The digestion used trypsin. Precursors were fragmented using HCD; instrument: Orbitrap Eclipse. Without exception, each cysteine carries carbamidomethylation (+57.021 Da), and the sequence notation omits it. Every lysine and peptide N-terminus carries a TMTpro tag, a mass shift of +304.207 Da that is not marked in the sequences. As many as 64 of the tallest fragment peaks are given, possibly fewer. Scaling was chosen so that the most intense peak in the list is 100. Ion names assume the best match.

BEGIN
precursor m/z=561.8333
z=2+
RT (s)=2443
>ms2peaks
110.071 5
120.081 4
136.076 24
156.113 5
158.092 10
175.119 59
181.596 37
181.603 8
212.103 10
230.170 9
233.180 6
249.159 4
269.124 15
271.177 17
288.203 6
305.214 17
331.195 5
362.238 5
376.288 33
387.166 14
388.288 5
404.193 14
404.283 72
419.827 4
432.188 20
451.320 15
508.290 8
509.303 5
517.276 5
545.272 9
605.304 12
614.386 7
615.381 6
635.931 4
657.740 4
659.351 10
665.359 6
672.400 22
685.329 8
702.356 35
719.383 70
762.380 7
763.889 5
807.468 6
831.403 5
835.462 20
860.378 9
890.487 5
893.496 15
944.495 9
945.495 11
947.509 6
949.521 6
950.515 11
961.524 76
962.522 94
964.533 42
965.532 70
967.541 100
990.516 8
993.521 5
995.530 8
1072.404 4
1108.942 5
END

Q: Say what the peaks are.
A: y1 +R = 175.119; y2 +L = 288.203; y4 +GY = 508.290; y6 +PN = 719.383; b1 +V = 404.283; b3 +PN = 615.381; b4 +G = 672.400; b5 +Y = 835.462; y1-NH3 = 158.092; y2-NH3 = 271.177; y5-NH3 = 605.304; y6-NH3 = 702.356; a1 = 376.288; a5 = 807.468; int PNG = 269.124; int PNGY = 432.188; int PNGYL = 545.272; imm Y = 136.076; cleaved tag = 305.214

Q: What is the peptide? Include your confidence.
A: VPNGYLR
Confidence: very high
Could also be: none

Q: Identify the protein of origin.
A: Tartrate-resistant acid phosphatase type 5 (Acp5, Q05117), residues 276 to 282.

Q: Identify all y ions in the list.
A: y1, y2, y4 and y6.

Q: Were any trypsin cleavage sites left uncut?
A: Zero.

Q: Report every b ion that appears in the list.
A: b1, b3, b4 and b5.